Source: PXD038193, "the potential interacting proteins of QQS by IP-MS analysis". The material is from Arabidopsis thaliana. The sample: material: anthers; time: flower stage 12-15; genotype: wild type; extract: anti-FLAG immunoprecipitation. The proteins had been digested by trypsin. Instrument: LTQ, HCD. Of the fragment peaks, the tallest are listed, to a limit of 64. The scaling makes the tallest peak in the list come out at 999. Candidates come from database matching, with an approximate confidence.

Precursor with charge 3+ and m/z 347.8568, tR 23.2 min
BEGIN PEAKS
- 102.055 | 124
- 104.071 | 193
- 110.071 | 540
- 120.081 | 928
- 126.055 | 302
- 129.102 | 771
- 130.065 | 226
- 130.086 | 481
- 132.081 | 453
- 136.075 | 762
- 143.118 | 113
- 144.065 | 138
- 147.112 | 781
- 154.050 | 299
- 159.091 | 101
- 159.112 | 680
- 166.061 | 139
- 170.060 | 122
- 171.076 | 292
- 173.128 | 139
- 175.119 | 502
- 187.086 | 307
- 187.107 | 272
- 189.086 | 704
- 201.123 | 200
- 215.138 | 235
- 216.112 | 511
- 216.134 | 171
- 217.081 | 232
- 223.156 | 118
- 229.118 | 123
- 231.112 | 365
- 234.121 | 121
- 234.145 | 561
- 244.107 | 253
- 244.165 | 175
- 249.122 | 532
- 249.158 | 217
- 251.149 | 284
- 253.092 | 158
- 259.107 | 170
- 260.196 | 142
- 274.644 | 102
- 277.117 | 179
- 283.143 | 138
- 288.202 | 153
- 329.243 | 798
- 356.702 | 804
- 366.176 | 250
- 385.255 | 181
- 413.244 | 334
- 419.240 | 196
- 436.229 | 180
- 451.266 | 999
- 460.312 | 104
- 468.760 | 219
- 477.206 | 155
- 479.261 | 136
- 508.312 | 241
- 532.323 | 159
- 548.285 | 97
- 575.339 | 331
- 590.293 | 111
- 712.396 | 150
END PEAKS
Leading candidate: SELHDLLSK, 99%
Theoretical neutral mass: 1040.5502 Da
Intensity explained: 34%
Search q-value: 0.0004
Precursor neutral mass: 1040.549 Da
Order not fixed by the main ion series: S1-E2
Peak assignments: y(6)++ (356.702) | y(1) (147.112) | y(1)-H2O (129.102) | a(2) (189.086) | y(2) (234.145) | immonium H (110.071) | y(1)-NH3 (130.086) | y(7)++ (413.244) | y(5) (575.339) | internal-LHD (366.176) | b(2) (217.081) | y(8)-H2O++ (468.760) | y(2)-H2O (216.134) | y(6) (712.396) | internal-LHDL (479.261) | immonium E (102.055) | y(4) (460.312)